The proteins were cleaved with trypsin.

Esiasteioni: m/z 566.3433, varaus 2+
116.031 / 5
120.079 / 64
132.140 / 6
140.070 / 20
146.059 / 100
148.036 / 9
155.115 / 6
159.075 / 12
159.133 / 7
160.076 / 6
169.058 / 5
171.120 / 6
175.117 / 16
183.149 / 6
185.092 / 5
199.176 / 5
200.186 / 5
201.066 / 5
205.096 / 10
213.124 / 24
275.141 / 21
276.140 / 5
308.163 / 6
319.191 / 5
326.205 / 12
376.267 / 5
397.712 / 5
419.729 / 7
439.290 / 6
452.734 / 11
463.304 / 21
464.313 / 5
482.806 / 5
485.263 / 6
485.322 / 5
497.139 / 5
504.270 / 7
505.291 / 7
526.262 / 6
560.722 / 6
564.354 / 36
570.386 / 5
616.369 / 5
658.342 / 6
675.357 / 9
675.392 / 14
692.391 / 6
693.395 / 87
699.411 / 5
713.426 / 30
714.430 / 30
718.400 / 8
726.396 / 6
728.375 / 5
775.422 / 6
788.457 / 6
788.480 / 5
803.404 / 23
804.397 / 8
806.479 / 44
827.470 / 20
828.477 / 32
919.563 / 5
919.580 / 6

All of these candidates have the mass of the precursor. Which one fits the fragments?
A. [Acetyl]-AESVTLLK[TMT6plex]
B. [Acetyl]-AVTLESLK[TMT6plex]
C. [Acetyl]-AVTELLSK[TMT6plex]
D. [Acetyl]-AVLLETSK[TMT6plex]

D fits best. Matched ions (b and y): 0 for A, 2 for B, 3 for C and 8 for D.

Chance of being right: 0.98
Peak annotations: 213.12 b2; 326.21 b3; 439.29 b4; 463.30 y2; 564.35 y3; 675.39 y4-H2O; 693.40 y4; 806.48 y5; 919.56 y6